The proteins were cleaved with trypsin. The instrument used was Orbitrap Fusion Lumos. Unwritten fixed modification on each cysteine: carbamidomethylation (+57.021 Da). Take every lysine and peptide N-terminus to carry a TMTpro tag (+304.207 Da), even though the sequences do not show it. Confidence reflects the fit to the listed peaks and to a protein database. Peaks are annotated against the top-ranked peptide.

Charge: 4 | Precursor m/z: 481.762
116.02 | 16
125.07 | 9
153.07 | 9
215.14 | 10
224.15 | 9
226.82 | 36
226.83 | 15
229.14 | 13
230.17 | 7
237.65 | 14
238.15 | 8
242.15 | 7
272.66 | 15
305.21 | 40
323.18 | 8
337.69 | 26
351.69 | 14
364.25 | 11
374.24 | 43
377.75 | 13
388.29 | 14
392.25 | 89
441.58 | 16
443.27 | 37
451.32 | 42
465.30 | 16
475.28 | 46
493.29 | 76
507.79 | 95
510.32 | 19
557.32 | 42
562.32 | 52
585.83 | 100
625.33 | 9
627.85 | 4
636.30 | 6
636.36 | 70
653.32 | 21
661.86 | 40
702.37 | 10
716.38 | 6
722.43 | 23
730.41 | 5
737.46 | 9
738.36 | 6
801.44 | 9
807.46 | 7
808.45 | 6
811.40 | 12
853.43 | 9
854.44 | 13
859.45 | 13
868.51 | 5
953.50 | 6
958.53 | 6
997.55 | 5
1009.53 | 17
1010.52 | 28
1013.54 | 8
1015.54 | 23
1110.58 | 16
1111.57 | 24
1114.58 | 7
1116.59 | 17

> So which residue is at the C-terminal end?
Lysine, i.e. K.

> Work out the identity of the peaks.
451.32 is y1 +K | 377.75 is y3²⁺ +FR | 443.27 is y4²⁺ +M | 507.79 is y5²⁺ +E | 557.32 is y6²⁺ +V | 585.83 is y7²⁺ +G | 636.36 is y8²⁺ +T | 716.38 is y9²⁺ +C | 392.25 is b1 +S | 493.29 is b2 +T | 653.32 is b3 +C | 811.40 is b5 +TG | 737.46 is y3-NH3 | 997.55 is y5-NH3 | 475.28 is b2-H2O | 364.25 is a1 | 465.30 is a2 | 625.33 is a3 | 305.21 is intact tag

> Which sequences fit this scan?
1. STCTGVEMFRK: confident, 99%